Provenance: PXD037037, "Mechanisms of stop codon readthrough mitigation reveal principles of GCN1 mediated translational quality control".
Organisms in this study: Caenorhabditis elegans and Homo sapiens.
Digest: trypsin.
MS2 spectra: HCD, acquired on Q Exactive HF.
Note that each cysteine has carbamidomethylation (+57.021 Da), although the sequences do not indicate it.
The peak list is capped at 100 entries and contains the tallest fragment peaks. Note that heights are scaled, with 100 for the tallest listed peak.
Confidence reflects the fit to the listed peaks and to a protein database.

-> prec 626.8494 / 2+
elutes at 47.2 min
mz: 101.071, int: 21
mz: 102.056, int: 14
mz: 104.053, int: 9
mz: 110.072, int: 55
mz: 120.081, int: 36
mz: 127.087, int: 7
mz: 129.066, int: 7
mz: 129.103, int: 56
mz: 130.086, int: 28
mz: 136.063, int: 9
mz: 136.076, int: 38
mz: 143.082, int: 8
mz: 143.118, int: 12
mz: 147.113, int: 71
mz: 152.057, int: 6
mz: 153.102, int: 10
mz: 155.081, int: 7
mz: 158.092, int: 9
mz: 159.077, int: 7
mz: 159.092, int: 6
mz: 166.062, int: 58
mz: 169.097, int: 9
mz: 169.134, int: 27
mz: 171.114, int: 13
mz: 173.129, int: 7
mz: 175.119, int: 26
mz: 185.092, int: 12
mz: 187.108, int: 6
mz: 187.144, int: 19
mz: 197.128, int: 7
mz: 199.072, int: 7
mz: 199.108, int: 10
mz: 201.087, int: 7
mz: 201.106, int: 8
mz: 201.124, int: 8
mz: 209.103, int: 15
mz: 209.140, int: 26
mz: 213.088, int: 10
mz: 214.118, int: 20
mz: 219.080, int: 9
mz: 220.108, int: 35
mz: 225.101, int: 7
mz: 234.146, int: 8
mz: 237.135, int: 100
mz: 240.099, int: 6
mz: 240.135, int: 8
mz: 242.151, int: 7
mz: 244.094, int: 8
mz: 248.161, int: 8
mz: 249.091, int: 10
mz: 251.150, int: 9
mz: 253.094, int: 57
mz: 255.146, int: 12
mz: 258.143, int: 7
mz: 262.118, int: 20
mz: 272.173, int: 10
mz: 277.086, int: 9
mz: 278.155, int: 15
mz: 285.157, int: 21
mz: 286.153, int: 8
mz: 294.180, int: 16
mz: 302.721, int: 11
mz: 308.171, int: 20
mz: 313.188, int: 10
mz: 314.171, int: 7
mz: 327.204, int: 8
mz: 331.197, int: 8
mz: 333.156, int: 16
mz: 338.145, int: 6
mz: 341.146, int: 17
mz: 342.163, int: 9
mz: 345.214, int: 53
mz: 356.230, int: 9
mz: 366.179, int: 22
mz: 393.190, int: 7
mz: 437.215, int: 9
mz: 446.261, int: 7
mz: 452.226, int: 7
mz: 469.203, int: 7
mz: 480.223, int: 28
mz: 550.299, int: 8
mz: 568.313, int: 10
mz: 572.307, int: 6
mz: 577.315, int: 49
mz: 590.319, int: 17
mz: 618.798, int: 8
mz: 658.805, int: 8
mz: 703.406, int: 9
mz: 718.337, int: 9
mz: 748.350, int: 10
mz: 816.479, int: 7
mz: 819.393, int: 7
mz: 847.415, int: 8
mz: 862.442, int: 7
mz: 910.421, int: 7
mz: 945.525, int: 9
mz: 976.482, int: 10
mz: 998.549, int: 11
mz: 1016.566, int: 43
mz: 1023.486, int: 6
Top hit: VHAELISGTPTK
Probability correct: 0.99
PTMs: none; Chemical formula: C55H93N15O18; Monoisotopic mass: 1251.6823 Da; Error: +1.6 ppm; Matched intensity: 40%; Cleavages seen: 10 of 11; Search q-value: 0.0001; From protein: Uncharacterized protein ZK1320.2 (ZK1320.2, Q09364); Residues: 101-112; Organism: Caenorhabditis elegans; Neutral mass: 1251.684 Da
Interpreted peaks: 237.14: b_2; 147.11: y_1; 129.10: y_1-H2O; 110.07: immonium H; 345.21: y_3; 577.32: y_11²⁺; 1016.57: y_10; 130.09: y_1-NH3; 209.14: a_2; 308.17: b_3; 590.32: y_6; 102.06: immonium E; 998.55: y_10-H2O; 568.31: y_11-H2O²⁺; 945.53: y_9; 703.41: y_7; 437.22: b_4; 248.16: y_2; 240.14: internal ISG-H2O; 327.20: y_3-H2O; 550.30: b_5; 314.17: internal AEL; 816.48: y_8; 258.14: internal ISG; 446.26: y_4; 572.31: y_6-H2O; 338.15: internal HAE